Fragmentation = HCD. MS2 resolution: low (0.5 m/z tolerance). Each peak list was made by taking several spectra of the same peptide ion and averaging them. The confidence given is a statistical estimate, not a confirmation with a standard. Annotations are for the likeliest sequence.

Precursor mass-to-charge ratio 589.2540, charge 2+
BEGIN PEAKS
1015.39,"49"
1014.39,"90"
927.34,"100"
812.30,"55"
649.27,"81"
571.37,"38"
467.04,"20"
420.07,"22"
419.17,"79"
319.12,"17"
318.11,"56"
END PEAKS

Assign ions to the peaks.
318.11 (y4+); 419.17 (y5+ +T); 649.27 (y7+ +TE); 812.30 (y8+ +Y); 927.34 (y9+ +D); 1014.39 (y10+ +S); 420.07 (y5+ M+1); 1015.39 (y10+ M+1)

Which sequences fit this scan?
- YSDYTETGGGK | 0.99

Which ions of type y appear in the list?
y4, y5, y7, y8, y9 and y10.

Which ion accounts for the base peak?
That peak, m/z 927.34, is y9+: the last 9 residues (DYTETGGGK), charge 1+.